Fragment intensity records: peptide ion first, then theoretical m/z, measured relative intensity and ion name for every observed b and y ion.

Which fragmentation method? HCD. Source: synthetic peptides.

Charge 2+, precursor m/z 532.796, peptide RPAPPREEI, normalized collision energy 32
132.102 100 y(1)
254.161 110 b(2)
261.145 20 y(2)
325.198 180 b(3)
338.206 160 b(6)^2
370.701 170 y(6)^2
402.727 120 b(7)^2
422.251 50 b(4)
454.745 130 y(8)^2
467.249 450 b(8)^2
519.304 20 b(5)
643.341 40 y(5)
740.394 240 y(6)
811.431 160 y(7)
908.484 999 y(8)

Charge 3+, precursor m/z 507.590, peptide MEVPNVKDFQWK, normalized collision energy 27
147.113 30 y(1)
261.090 270 b(2)
333.192 40 y(2)
360.159 30 b(3)
532.780 40 y(8)^2
581.306 999 y(9)^2
608.319 50 y(4)
630.840 599 y(10)^2
695.362 380 y(11)^2
723.346 70 y(5)
851.441 70 y(6)
950.509 20 y(7)
1064.552 30 y(8)
1161.605 50 y(9)

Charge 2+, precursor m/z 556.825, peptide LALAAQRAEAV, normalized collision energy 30
118.086 220 y(1)
185.128 859 b(2)
189.123 240 y(2)
298.213 440 b(3)
369.250 70 b(4)
462.767 80 b(9)^2
464.764 100 y(9)^2
545.304 120 y(5)
673.363 290 y(6)
744.400 809 y(7)
815.437 999 y(8)
924.526 260 b(9)
928.521 569 y(9)
995.563 120 b(10)
999.558 210 y(10)

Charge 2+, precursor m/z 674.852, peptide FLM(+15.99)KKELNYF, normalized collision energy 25
166.086 90 y(1)
261.160 290 b(2)
329.150 450 y(2)
408.195 140 b(3)
443.193 60 y(3)
453.760 40 b(7)^2
510.781 200 b(8)^2
536.290 50 b(4)
544.776 440 y(8)^2
556.277 20 y(4)
592.313 999 b(9)^2
601.318 400 y(9)^2
664.385 70 b(5)
685.319 10 y(5)
793.428 90 b(6)
813.414 120 y(6)
906.512 180 b(7)
941.509 180 y(7)
1020.555 240 b(8)
1088.544 190 y(8)
1183.618 20 b(9)

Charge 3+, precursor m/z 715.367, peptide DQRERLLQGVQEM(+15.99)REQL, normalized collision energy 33
132.102 333 y(1)
244.093 222 b(2)
260.160 111 y(2)
343.172 444 b(5)^2
400.194 222 b(3)
456.257 222 b(7)^2
520.286 222 b(8)^2
545.304 333 y(4)
548.797 222 b(9)^2
598.331 555 b(10)^2
662.360 666 b(11)^2
692.340 333 y(5)
726.881 999 b(12)^2
821.382 111 y(6)
949.441 222 y(7)

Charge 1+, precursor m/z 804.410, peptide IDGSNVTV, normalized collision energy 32
219.134 349 y(2)
229.118 372 b(2)
286.140 372 b(3)
318.202 46 y(3)
373.172 232 b(4)
487.215 767 b(5)
586.283 999 b(6)
687.331 209 b(7)